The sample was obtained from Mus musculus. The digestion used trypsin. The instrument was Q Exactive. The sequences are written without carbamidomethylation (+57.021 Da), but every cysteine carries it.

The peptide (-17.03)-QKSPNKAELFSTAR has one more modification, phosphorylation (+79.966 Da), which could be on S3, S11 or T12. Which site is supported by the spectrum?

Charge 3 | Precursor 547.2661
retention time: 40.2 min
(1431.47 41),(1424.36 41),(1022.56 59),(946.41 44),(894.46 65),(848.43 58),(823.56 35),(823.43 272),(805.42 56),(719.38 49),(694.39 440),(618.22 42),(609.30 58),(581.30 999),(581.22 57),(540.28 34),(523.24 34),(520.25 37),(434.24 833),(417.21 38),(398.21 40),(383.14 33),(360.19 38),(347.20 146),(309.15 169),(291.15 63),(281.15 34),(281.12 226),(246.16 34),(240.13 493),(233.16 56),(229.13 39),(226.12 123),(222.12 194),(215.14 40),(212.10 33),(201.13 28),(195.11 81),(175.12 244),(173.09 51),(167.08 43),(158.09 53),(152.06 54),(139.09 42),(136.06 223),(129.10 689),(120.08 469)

Fits S3, not S11: y4 at 434.24, y5 at 581.30 and y6 at 694.39. Judged by y4 at 434.24, y5 at 581.30 and y6 at 694.39, the fit is to S3 and not to T12. Site = S3; peptide = (-17.03)-QKS(+79.97)PNKAELFSTAR.

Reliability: very high
Fragment ions:
mz,ion
175.12,y1
246.16,y2
347.20,y3
434.24,y4
581.30,y5
694.39,y6
823.43,y7
894.46,y8
1022.56,y9
240.13,b2
946.41,b8
158.09,y1-NH3
229.13,y2-NH3
417.21,y4-NH3
805.42,y7-H2O
222.12,b2-H2O
309.15,b3-H3PO4
520.25,b5-H3PO4
719.38,b7-H3PO4
360.19,b7-H3PO4++
848.43,b8-H3PO4
173.09,internal TA
212.10,internal PN
540.28,internal PNKAE
120.08,imm F